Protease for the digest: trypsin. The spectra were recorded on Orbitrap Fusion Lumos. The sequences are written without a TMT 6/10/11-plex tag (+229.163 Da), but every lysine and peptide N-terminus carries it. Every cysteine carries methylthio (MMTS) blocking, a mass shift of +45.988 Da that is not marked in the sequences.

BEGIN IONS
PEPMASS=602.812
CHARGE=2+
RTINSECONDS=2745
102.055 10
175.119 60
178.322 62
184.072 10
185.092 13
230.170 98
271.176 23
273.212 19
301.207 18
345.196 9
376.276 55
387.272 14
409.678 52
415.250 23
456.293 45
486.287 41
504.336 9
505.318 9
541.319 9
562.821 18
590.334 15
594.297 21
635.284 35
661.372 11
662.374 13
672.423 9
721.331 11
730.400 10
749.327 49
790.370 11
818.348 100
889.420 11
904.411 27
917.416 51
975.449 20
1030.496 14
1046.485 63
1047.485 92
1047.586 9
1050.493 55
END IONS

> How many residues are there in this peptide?
Number of residues: 9.

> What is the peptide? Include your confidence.
ANACNS[Dehydrated]VIR
How sure: good, 90%

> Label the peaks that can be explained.
y1+ = 175.119 | y3+ = 387.272 | y4+ = 456.293 | y7+ = 790.370 | y8+ = 904.411 | b1+ = 301.207 | b2+ = 415.250 | b3+ = 486.287 | b4+ = 635.284 | b5+ = 749.327 | b6+ = 818.348 | b7+ = 917.416 | b8+ = 1030.496 | y2-NH3+ = 271.176 | a1+ = 273.212 | a5+ = 721.331 | a7+ = 889.420 | p-NH3++ = 594.297 | int NS[Dehydrated] = 184.072 | tag ion = 230.170